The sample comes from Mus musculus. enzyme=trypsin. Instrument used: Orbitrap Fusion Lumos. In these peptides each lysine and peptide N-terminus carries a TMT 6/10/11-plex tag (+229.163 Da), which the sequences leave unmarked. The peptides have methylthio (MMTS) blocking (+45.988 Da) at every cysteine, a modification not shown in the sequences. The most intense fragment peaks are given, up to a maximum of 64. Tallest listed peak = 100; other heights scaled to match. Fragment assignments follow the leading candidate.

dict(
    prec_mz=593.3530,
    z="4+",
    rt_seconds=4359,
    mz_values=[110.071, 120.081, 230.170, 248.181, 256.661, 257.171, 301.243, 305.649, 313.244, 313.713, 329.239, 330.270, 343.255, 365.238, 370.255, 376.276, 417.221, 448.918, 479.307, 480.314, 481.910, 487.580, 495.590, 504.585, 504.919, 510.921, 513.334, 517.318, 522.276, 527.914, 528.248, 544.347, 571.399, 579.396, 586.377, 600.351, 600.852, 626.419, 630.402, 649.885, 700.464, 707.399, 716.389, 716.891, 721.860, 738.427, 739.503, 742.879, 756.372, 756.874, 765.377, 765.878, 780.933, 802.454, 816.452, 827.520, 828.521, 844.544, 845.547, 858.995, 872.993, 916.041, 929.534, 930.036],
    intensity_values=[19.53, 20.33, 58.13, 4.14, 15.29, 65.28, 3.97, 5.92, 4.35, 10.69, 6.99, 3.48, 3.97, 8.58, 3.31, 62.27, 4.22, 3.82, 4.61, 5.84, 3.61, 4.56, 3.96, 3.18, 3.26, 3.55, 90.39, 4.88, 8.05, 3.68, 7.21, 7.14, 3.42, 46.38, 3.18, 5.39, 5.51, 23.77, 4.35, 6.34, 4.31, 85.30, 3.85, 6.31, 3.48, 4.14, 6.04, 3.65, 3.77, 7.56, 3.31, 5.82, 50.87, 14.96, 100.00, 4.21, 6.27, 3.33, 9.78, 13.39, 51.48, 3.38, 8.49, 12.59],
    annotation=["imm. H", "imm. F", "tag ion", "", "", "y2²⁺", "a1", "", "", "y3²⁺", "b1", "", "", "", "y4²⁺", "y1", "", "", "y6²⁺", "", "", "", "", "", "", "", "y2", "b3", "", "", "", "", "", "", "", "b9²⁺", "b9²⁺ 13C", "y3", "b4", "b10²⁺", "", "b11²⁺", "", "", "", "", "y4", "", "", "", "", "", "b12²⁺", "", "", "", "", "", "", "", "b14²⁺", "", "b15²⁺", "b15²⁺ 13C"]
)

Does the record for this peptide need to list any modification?
None to report.

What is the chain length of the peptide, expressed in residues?
17 residues.

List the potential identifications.
VTSIADRLNVDFALIHK [99%]

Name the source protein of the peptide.
Ribose-phosphate pyrophosphokinase 1 (Prps1, Q9D7G0), residues 178 to 194 (not unique: other genes encoding it, 1).

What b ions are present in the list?
b1, b3, b4, b9, b10, b11, b12, b14 and b15.

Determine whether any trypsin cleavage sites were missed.
Uncut after R7; total 1.